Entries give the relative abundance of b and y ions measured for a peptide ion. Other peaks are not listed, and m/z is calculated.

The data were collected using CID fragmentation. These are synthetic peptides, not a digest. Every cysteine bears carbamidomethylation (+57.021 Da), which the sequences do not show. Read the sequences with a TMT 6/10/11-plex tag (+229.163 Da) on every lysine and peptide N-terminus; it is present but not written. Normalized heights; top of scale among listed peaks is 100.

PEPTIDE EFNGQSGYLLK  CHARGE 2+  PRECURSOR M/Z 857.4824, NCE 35
359.213	47	b1
376.276	100	y1
489.360	65	y2
506.281	28	b2
547.824	1	y8++
602.444	57	y3
620.324	44	b3
677.346	27	b4
678.380	6	y10++
765.507	24	y4
805.404	73	b5
822.529	56	y5
892.436	34	b6
909.561	83	y6
949.458	31	b7
1037.619	13	y7
1094.641	60	y8
1112.521	68	b8
1208.684	53	y9
1225.605	77	b9
1338.689	87	b10
1355.752	65	y10

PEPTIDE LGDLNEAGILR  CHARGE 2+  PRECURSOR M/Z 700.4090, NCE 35
288.203	1	y2
343.254	10	b1
400.276	4	b2
443.261	2	y8++
458.309	2	y4
500.775	4	y9++
515.303	100	b3
529.346	46	y5
628.387	6	b4
658.388	3	y6
742.430	7	b5
772.431	5	y7
871.472	34	b6
885.515	97	y8
942.509	7	b7
999.531	16	b8
1000.542	11	y9
1057.564	26	y10
1112.615	17	b9
1225.699	16	b10

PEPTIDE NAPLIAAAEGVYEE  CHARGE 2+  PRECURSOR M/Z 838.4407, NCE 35
277.103	3	y2
344.213	3	b1
415.250	7	b2
440.166	47	y3
539.235	3	y4
596.256	20	y5
625.387	15	b4
725.299	30	y6
738.471	33	b5
796.336	30	y7
809.508	35	b6
867.373	18	y8
880.545	40	b7
938.410	25	y9
951.582	37	b8
1051.494	8	y10
1080.625	47	b9
1137.646	8	b10
1236.715	100	b11
1261.631	5	y12
1399.778	15	b12

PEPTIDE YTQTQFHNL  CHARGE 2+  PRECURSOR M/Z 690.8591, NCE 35
246.145	2	y2
383.204	17	y3
393.234	4	b1
494.281	3	b2
530.272	9	y4
568.290	100	b7++
622.340	10	b3
625.312	80	b8++
658.331	6	y5
723.387	10	b4
759.378	3	y6
851.446	50	b5
988.485	3	y8
998.514	86	b6
1135.573	9	b7

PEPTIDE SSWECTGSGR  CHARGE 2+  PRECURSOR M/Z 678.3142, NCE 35
232.140	3	y2
239.124	1	y5++
317.202	19	b1
319.172	6	y3
376.194	31	y4
383.661	1	y7++
404.234	22	b2
476.701	4	y8++
477.242	18	y5
520.217	3	y9++
590.314	42	b3
637.272	100	y6
719.356	97	b4
766.315	25	y7
879.387	37	b5
952.394	40	y8
980.435	35	b6
1037.456	19	b7
1039.426	50	y9
1124.488	25	b8
1181.509	31	b9

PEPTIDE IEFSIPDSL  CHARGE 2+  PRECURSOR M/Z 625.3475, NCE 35
431.214	83	y4
544.298	1	y5
706.397	1	b4
819.481	100	b5
1031.561	1	b7

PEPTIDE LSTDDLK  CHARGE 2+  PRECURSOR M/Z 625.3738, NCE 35
343.254	18	b1
376.276	13	y1
430.286	7	b2
489.360	100	y2
531.334	5	b3
604.387	42	y3
646.361	46	b4
719.414	7	y4
761.388	91	b5
820.461	10	y5
874.472	7	b6
907.493	32	y6

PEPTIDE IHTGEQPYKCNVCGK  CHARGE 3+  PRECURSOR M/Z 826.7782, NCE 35
343.254	20	b1
376.276	4	y1
433.297	8	y2
448.245	3	b6++
480.313	15	b2
496.772	1	b7++
581.361	7	b3
593.328	32	y3
638.382	3	b4
662.367	15	y7++
692.396	10	y4
743.899	6	y8++
756.932	28	b9++
767.425	26	b5
792.426	77	y9++
806.439	21	y5
836.948	1	b10++
856.455	24	y10++
893.969	32	b11++
895.484	36	b6
920.976	10	y11++
943.503	22	b12++
949.487	58	y12++
966.470	21	y6
992.536	5	b7
1000.011	58	y13++
1023.519	6	b13++
1052.029	4	b14++
1068.540	100	y14++
1155.600	5	b8
1323.728	3	y7
1486.791	1	y8
1583.844	6	y9

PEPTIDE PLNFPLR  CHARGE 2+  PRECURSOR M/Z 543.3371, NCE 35
175.119	27	y1
288.203	1	y2
327.223	1	b1
385.256	13	y3
440.307	19	b2
532.324	11	y4
554.350	58	b3
646.367	18	y5
701.418	100	b4
759.451	12	y6
798.471	9	b5
911.555	58	b6

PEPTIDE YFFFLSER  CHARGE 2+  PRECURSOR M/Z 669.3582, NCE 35
304.162	4	y2
391.194	6	y3
393.234	42	b1
399.711	1	y6++
473.245	2	y7++
504.278	11	y4
540.302	41	b2
651.346	42	y5
687.370	52	b3
798.414	40	y6
834.439	100	b4
945.483	77	y7
947.523	72	b5
1034.555	28	b6
1163.597	37	b7

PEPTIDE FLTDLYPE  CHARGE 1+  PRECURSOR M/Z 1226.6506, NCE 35
377.239	1	b1
490.323	3	b2
591.370	3	b3
706.397	35	b4
819.481	40	b5
982.545	100	b6
1079.597	2	b7

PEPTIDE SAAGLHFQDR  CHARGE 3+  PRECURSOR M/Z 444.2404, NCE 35
175.119	17	y1
290.146	3	y2
351.670	57	y5++
383.724	65	b6++
388.239	3	b2
408.212	4	y6++
418.204	26	y3
436.722	3	y7++
457.258	6	b7++
459.276	4	b3
472.241	1	y8++
507.759	2	y9++
516.298	36	b4
521.288	7	b8++
565.273	100	y4
578.801	61	b9++
629.382	93	b5
702.332	17	y5
766.441	3	b6

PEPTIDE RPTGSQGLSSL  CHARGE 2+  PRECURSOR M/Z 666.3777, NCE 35
219.134	4	y2
306.166	3	y3
364.716	2	b5++
386.271	20	b1
419.250	1	y4
428.746	13	b6++
457.256	48	b7++
476.271	1	y5
483.324	3	b2
513.798	77	b8++
557.314	100	b9++
584.372	2	b3
600.830	46	b10++
604.330	2	y6
641.393	5	b4
728.425	5	b5
748.384	1	y8
856.484	12	b6
913.505	17	b7
946.484	15	y10
1026.589	25	b8
1113.621	8	b9
1200.653	2	b10